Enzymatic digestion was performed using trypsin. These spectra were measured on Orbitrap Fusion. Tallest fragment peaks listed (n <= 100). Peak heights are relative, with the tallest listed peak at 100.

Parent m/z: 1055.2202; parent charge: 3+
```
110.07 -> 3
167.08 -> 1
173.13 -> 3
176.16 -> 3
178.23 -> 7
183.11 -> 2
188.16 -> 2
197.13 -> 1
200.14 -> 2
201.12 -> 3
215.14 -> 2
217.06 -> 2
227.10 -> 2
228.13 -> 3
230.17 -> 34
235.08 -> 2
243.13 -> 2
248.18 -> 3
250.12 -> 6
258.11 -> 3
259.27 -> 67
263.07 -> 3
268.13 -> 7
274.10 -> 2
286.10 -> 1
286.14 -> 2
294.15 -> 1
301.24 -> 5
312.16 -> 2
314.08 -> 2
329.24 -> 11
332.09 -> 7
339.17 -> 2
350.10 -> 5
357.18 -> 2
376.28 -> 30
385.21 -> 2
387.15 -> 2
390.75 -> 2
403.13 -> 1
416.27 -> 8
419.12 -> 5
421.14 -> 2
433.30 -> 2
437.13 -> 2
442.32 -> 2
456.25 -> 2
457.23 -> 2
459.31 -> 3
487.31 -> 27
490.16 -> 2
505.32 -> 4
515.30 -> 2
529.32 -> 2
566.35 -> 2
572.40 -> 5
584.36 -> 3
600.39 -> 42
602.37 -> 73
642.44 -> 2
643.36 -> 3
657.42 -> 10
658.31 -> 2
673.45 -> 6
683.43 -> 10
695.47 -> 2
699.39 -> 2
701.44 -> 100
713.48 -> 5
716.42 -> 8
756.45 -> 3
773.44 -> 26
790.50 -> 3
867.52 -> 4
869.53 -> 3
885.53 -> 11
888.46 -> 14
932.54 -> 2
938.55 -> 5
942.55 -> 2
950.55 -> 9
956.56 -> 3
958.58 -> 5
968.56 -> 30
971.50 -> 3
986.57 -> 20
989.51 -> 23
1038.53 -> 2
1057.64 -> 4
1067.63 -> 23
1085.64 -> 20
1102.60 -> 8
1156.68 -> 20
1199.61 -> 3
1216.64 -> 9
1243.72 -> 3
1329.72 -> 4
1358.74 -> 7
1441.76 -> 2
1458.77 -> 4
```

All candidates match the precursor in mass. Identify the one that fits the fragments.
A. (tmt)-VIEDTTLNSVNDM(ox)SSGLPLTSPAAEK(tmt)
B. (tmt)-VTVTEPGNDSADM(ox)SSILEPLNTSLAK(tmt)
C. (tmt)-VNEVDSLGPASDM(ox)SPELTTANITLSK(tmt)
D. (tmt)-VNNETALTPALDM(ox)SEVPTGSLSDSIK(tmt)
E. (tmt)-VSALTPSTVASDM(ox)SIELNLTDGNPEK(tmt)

Option E. Count the b and y ions that match: 5 for A, 2 for B, 2 for C, 2 for D and 22 for E.

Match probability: 0.99
Peak annotations:
TV-28 internal	173.13
TV-18 internal	183.11
LT-18 internal	197.13
LN-28 internal	200.14
TV internal	201.12
LT internal	215.14
M(ox)S-18 internal	217.06
PE internal	227.10
LN internal	228.13
intact tag	230.17
M(ox)S internal	235.08
IE internal	243.13
DM(ox) internal	263.07
TPS-18 internal	268.13
ASD internal	274.10
TPS internal	286.14
a(1)	301.24
b(1)	329.24
SDM(ox)-18 internal	332.09
ELN-18 internal	339.17
SDM(ox) internal	350.10
ELN internal	357.18
y(1)	376.28
PSTV internal	385.21
b(2)	416.27
ASDM(ox) internal	421.14
SDM(ox)S internal	437.13
PSTVA internal	456.25
a(3)	459.31
b(3)	487.31
y(2)	505.32
a(4)	572.40
y(3)-18	584.36
b(4)	600.39
y(3)	602.37
a(5)	673.45
b(5)-18	683.43
y(4)-17	699.39
b(5)	701.44
y(4)	716.42
y(5)	773.44
b(7)-18	867.52
b(7)	885.53
y(6)	888.46
a(8)	958.58
b(8)-18	968.56
y(7)-18	971.50
b(8)	986.57
y(7)	989.51
a(9)	1057.64
b(9)-18	1067.63
b(9)	1085.64
y(8)	1102.60
b(10)	1156.68
y(9)-17	1199.61
y(9)	1216.64
b(11)	1243.72
y(10)	1329.72
b(12)	1358.74
y(11)	1458.77